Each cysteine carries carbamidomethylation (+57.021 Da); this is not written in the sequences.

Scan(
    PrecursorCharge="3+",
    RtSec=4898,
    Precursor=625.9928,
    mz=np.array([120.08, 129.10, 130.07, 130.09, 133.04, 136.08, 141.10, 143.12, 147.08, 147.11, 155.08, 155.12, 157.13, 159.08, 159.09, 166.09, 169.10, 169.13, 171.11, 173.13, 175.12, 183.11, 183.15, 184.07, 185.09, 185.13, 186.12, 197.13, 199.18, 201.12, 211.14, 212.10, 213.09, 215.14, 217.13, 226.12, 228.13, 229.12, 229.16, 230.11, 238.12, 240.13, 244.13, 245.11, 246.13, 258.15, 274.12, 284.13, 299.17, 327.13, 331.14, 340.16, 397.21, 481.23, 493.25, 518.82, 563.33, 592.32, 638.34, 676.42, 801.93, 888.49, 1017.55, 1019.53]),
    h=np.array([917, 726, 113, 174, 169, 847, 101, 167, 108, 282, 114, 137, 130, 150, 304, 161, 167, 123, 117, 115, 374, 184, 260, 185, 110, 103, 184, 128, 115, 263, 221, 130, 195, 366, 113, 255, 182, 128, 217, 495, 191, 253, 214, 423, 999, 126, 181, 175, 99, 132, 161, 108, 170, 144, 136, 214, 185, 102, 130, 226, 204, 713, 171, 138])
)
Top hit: CIGLSAEKEPDIFGAIR
Probability correct: 0.90
Alternative assignments: none close
Bond coverage: 7 of 16; Precursor neutral mass: 1874.957 Da
Assigned peaks: 120.08 [F immonium] | 133.04 [a1] | 175.12 [y1] | 240.13 [internal GLS-H2O] | 246.13 [a2] | 258.15 [internal GLS] | 274.12 [b2] | 331.14 [b3] | 563.33 [y5] | 676.42 [y6] | 801.93 [y15(2+)] | 888.49 [y8] | 1017.55 [y9]

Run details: The sample was taken from Sporothrix sp. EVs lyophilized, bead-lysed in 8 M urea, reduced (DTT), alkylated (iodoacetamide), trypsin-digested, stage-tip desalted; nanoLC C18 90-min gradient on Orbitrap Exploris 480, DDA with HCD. Proteins were subjected to digestion with trypsin. How were the spectra acquired? On Orbitrap Exploris 480, using HCD.